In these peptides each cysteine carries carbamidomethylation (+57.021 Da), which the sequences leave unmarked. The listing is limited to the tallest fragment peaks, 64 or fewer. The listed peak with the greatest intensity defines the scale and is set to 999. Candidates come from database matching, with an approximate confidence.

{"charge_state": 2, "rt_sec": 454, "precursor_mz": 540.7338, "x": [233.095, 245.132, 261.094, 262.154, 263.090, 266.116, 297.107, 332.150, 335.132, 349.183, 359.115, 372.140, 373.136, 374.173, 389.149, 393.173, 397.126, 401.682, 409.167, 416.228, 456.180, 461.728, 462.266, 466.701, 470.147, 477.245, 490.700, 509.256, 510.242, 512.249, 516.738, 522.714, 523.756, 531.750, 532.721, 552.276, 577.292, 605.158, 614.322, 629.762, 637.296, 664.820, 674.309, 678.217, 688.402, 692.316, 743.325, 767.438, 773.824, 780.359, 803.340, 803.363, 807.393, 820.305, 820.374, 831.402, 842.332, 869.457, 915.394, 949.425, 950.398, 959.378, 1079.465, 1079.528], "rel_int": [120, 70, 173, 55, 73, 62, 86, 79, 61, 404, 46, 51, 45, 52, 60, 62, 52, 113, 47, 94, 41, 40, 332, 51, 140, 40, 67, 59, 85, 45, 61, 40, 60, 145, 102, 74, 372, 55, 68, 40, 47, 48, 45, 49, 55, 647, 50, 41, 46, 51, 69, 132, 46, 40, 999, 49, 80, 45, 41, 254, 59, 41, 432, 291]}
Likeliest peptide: MEQN(deam)DISSR (prob. 0.99)
Modifications: deamidation on N4 | Theoretical neutral mass: 1079.4553 Da | Error: -2.1 ppm | Matched intensity: 53% | Backbone bonds with an ion: 7 of 8 | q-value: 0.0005 | Protein: Phosphoribosyl-AMP cyclohydrolase (hisI, B2UPH1) | Location: 1-9 | Order taken from the database: S8-R9
Ions assigned:
| m/z | ion |
|---|---|
| 233.095 | a2 |
| 261.094 | b2 |
| 262.154 | y2 |
| 332.150 | y3-NH3 |
| 349.183 | y3 |
| 373.136 | internal EQN(deam) |
| 389.149 | b3 |
| 401.682 | y7-H2O++ |
| 462.266 | y4 |
| 466.701 | y8-NH3++ |
| 577.292 | y5 |
| 674.309 | y6-H2O |
| 692.316 | y6 |
| 803.363 | y7-NH3 |
| 820.374 | y7 |
| 949.425 | y8 |

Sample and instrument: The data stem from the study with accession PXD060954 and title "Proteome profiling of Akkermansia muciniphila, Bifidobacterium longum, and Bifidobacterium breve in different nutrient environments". The sample material stems from Akkermansia muciniphila ATCC BAA-835. The sample: strain: ATCC BAA-835; treatment: monoculture; medium: BHI base medium; material: cell pellet; time: 24 h. Proteolytic enzyme: trypsin. Instrument used: timsTOF Pro.